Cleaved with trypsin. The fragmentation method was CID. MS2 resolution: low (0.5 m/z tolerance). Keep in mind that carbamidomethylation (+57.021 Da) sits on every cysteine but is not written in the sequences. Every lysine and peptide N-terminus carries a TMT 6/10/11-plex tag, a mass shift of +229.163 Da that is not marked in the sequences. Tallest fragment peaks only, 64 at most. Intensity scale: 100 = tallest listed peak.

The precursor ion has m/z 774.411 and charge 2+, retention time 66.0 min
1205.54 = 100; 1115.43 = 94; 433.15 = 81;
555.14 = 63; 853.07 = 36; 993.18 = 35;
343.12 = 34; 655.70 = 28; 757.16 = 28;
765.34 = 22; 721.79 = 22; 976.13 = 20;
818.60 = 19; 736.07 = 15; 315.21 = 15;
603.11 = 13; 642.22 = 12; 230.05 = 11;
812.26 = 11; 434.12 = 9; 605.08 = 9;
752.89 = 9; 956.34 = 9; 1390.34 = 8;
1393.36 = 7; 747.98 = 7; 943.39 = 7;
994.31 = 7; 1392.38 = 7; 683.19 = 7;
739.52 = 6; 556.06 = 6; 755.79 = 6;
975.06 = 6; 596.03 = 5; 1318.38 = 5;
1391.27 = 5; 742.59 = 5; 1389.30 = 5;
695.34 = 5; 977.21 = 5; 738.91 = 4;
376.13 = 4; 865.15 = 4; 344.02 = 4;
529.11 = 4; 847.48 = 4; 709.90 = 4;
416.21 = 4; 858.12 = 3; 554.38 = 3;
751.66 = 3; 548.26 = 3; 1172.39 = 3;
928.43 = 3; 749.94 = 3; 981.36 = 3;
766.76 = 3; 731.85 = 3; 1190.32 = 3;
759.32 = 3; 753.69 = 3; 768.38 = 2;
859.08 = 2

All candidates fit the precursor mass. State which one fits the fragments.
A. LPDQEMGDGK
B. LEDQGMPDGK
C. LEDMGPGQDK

Final answer: A, LPDQEMGDGK. Matched fragment ions of the b and y series: 16 for A, 8 for B and 6 for C.

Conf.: secure, 99%
Identified fragments: 1205.54 y9, 1115.43 b8, 433.15 y2, 555.14 b3, 993.18 y7, 343.12 b1, 765.34 precursor-H2O 2+, 736.07 y5, 315.21 a1, 603.11 y9 2+, 812.26 b5, 434.12 y2 isotope, 605.08 y4, 943.39 b6, 994.31 y7 isotope, 683.19 b4, 556.06 b3 isotope, 376.13 y1, 865.15 y6, 416.21 y2-NH3, 548.26 y3, 1172.39 b9